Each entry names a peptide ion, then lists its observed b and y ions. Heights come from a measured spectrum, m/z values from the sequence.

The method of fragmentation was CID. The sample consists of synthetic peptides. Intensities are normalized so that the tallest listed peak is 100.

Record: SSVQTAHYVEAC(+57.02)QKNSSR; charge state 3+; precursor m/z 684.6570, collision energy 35
232.117 : 1% = y4++, 262.151 : 1% = y2, 274.140 : 1% = b3, 296.164 : 1% = y5++, 349.183 : 3% = y3, 356.175 : 1% = b7++, 360.193 : 1% = y6++, 402.198 : 1% = b4, 437.706 : 1% = b8++, 440.209 : 5% = y7++,
463.226 : 15% = y4, 475.727 : 40% = y8++, 487.241 : 2% = b9++, 503.246 : 2% = b5, 540.249 : 6% = y9++, 551.762 : 2% = b10++, 574.283 : 2% = b6, 589.783 : 12% = y10++, 591.321 : 14% = y5, 667.296 : 18% = b12++,
671.314 : 22% = y11++, 711.342 : 5% = b7, 719.379 : 10% = y6, 731.325 : 5% = b13++, 739.844 : 58% = y12++, 775.362 : 47% = y13++, 795.372 : 1% = b14++, 825.886 : 100% = y14++, 852.394 : 3% = b15++, 874.405 : 5% = b8,
879.410 : 6% = y7, 889.916 : 58% = y15++, 939.426 : 25% = b17++, 939.450 : 25% = y16++, 950.447 : 5% = y8, 973.474 : 6% = b9, 982.966 : 1% = y17++, 1079.490 : 5% = y9, 1102.516 : 15% = b10, 1173.553 : 4% = b11,
1178.558 : 5% = y10, 1333.584 : 1% = b12, 1341.622 : 3% = y11, 1461.643 : 1% = b13, 1478.681 : 1% = y12

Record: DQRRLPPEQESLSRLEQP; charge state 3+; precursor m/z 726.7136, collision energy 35
244.093 : 2% = b2, 244.129 : 2% = y2, 278.651 : 4% = b4++, 335.193 : 6% = b5++, 365.198 : 1% = y6++, 373.172 : 1% = y3, 400.194 : 2% = b3, 432.246 : 4% = b7++, 465.256 : 1% = y8++, 486.256 : 5% = y4,
496.767 : 47% = b8++, 556.295 : 8% = b4, 625.318 : 45% = b10++, 642.357 : 12% = y5, 658.328 : 10% = y11++, 668.834 : 100% = b11++, 669.379 : 100% = b5, 729.389 : 1% = y6, 755.381 : 32% = y13++, 766.432 : 1% = b6,
768.892 : 13% = b13++, 811.923 : 4% = y14++, 842.473 : 9% = y7, 889.973 : 22% = y15++, 903.484 : 6% = b15++, 929.505 : 29% = y8, 968.006 : 10% = b16++, 968.024 : 10% = y16++, 992.527 : 2% = b8, 1032.035 : 15% = b17++,
1032.053 : 15% = y17++, 1058.548 : 11% = y9, 1120.586 : 2% = b9, 1186.606 : 23% = y10, 1249.628 : 2% = b10, 1315.649 : 1% = y11, 1336.660 : 1% = b11, 1412.702 : 1% = y12, 1509.754 : 3% = y13, 1622.838 : 2% = y14

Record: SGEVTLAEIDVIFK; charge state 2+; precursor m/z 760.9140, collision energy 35
274.103 : 7% = b3, 294.181 : 18% = y2, 373.172 : 13% = b4, 407.265 : 20% = y3, 432.247 : 3% = y7++, 474.219 : 11% = b5, 506.334 : 23% = y4, 524.308 : 5% = y9++, 587.304 : 32% = b6, 621.361 : 29% = y5,
624.366 : 13% = y11++, 658.341 : 13% = b7, 688.887 : 18% = y12++, 717.398 : 20% = y13++, 734.445 : 37% = y6, 863.487 : 58% = y7, 900.467 : 28% = b9, 934.524 : 100% = y8, 1015.494 : 16% = b10, 1047.609 : 24% = y9,
1114.563 : 30% = b11, 1148.656 : 36% = y10, 1227.647 : 30% = b12, 1247.725 : 5% = y11, 1374.715 : 12% = b13

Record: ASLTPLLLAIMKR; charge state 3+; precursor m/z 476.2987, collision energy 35
152.111 : 1% = y2++, 159.076 : 6% = b2, 175.119 : 1% = y1, 272.160 : 1% = b3, 274.173 : 1% = y4++, 303.214 : 1% = y2, 366.233 : 1% = y6++, 373.208 : 7% = b4, 422.775 : 1% = y7++, 434.254 : 2% = y3,
470.261 : 46% = b5, 479.318 : 1% = y8++, 527.844 : 32% = y9++, 547.338 : 1% = y4, 578.368 : 45% = y10++, 583.345 : 1% = b6, 618.376 : 1% = y5, 626.888 : 2% = b12++, 634.910 : 100% = y11++, 678.426 : 15% = y12++,
696.429 : 1% = b7, 731.460 : 1% = y6, 809.513 : 1% = b8, 844.544 : 1% = y7, 957.628 : 1% = y8, 1155.728 : 1% = y10

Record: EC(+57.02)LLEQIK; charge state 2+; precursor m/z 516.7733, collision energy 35
147.113 : 6% = y1, 259.153 : 4% = y4++, 260.197 : 33% = y2, 290.081 : 12% = b2, 372.237 : 11% = y6++, 388.255 : 61% = y3, 403.165 : 18% = b3, 452.252 : 12% = y7++, 516.249 : 1% = b4, 517.298 : 1% = y4,
630.382 : 100% = y5, 645.291 : 10% = b5, 743.466 : 44% = y6, 773.350 : 9% = b6, 886.434 : 13% = b7, 903.497 : 6% = y7

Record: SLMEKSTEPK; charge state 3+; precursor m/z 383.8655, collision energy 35
147.113 : 1% = y1, 187.108 : 1% = y3++, 201.123 : 15% = b2, 244.166 : 4% = y2, 281.148 : 1% = y5++, 295.154 : 1% = b5++, 332.164 : 1% = b3, 345.195 : 2% = y6++, 373.208 : 1% = y3, 389.194 : 1% = b7++,
409.716 : 5% = y7++, 453.715 : 2% = b8++, 461.206 : 9% = b4, 474.256 : 2% = y4, 475.237 : 100% = y8++, 502.242 : 1% = b9++, 531.779 : 4% = y9++, 561.288 : 1% = y5, 589.301 : 1% = b5, 676.333 : 1% = b6,
689.383 : 1% = y6, 777.381 : 1% = b7, 818.425 : 1% = y7, 906.424 : 1% = b8

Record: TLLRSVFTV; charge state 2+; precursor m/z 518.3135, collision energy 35
215.139 : 23% = b2, 219.134 : 56% = y2, 286.182 : 1% = b5++, 328.223 : 9% = b3, 366.202 : 45% = y3, 409.250 : 4% = b7++, 411.248 : 3% = y7++, 459.774 : 91% = b8++, 465.271 : 3% = y4, 467.790 : 2% = y8++,
484.324 : 17% = b4, 552.303 : 12% = y5, 571.356 : 4% = b5, 670.425 : 75% = b6, 708.404 : 18% = y6, 817.493 : 100% = b7, 821.488 : 71% = y7, 918.541 : 27% = b8, 934.572 : 1% = y8

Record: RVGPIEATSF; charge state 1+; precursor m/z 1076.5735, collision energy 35
313.198 : 1% = b3, 410.251 : 2% = b4, 425.203 : 1% = y4, 523.335 : 9% = b5, 554.246 : 1% = y5, 652.378 : 100% = b6, 667.330 : 1% = y6, 723.415 : 6% = b7, 764.383 : 3% = y7, 821.404 : 7% = y8,
824.462 : 10% = b8, 911.495 : 34% = b9, 920.472 : 7% = y9

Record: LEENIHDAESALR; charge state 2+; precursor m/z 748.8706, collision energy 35
243.134 : 3% = b2, 288.203 : 1% = y2, 359.240 : 2% = y3, 372.177 : 2% = b3, 381.193 : 1% = y7++, 426.198 : 1% = b7++, 446.272 : 14% = y4, 449.723 : 9% = y8++, 486.219 : 9% = b4, 506.265 : 2% = y9++,
526.238 : 1% = b9++, 563.286 : 12% = y10++, 569.754 : 1% = b10++, 575.315 : 7% = y5, 599.304 : 12% = b5, 605.273 : 1% = b11++, 627.807 : 39% = y11++, 646.352 : 26% = y6, 692.329 : 9% = y12++, 736.362 : 13% = b6,
761.379 : 40% = y7, 851.389 : 13% = b7, 898.438 : 100% = y8, 922.427 : 4% = b8, 1011.522 : 13% = y9, 1051.469 : 10% = b9, 1125.565 : 7% = y10, 1138.501 : 2% = b10, 1209.538 : 2% = b11, 1254.607 : 5% = y11,
1322.622 : 4% = b12